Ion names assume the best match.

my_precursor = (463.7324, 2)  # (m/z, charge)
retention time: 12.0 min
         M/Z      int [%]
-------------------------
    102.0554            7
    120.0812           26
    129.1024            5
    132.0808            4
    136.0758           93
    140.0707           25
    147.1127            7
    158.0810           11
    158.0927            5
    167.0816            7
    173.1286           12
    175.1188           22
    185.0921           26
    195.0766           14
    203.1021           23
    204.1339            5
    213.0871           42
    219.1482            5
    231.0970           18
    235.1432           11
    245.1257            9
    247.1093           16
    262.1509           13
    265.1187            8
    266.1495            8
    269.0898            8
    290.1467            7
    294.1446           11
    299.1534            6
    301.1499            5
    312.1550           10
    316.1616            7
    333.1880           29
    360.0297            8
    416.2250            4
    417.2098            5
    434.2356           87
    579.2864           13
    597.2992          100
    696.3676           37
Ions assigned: 102.06 a1, 136.08 Imm-Y, 158.09 y1-NH3, 175.12 y1, 203.10 a2, 213.09 b2-H2O, 231.10 b2, 245.13 y2-NH3, 247.11 internal YT-H2O, 262.15 y2, 265.12 internal YT, 290.15 y5-H2O++, 299.15 y5++, 312.16 b3-H2O, 316.16 y3-NH3, 333.19 y3, 416.23 y4-H2O, 417.21 y4-NH3, 434.24 y4, 579.29 y5-H2O, 597.30 y5, 696.37 y6
Peptide call: ETVYTASR, secure
Mods: none | Calculated monoisotopic mass: 925.4505 Da | Precursor mass error: -0.3 ppm | Intensity explained: 74% | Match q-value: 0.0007

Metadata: Peptides were produced with trypsin as the protease. How were the spectra acquired? On Q Exactive HF, using HCD.